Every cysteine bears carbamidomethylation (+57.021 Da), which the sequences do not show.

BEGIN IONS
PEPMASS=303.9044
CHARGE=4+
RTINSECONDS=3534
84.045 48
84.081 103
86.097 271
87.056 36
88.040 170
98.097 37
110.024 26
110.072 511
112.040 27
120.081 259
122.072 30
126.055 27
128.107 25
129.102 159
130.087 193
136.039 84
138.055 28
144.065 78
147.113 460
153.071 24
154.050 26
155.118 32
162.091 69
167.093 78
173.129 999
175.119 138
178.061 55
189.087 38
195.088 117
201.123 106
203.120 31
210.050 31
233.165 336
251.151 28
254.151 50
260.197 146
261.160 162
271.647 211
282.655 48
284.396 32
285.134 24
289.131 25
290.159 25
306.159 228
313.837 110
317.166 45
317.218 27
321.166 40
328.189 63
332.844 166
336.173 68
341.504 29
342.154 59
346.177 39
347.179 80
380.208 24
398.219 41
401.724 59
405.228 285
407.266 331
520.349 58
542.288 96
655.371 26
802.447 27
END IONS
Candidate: DTGHFLHVMR (near certain)
Modified residues: none; Molecular formula: C53H81N17O14S; Calculated monoisotopic mass: 1211.5870 Da; Precursor error: +1.3 ppm; Cleavages seen: 8 of 9; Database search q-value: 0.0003; Observed mass: 1211.588 Da; Residues the ladder does not order: D1-T2
Assignments: 175.119 -> y1+, 306.159 -> y2+, 405.228 -> y3+, 203.120 -> y3++, 542.288 -> y4+, 271.647 -> y4++, 655.371 -> y5+, 328.189 -> y5++, 802.447 -> y6+, 401.724 -> y6++, 313.837 -> y7+++, 332.844 -> y8+++, 289.131 -> y2-NH3+, 88.040 -> a1+, 189.087 -> a2+, 342.154 -> int GHF, 398.219 -> int HFL, 86.097 -> immonium L/I, 110.072 -> immonium H, 120.081 -> immonium F

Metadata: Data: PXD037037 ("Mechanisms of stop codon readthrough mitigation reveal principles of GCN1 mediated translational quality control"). Species in the dataset: Caenorhabditis elegans and Homo sapiens. Protease: trypsin. Spectra were recorded on Q Exactive HF using HCD fragmentation.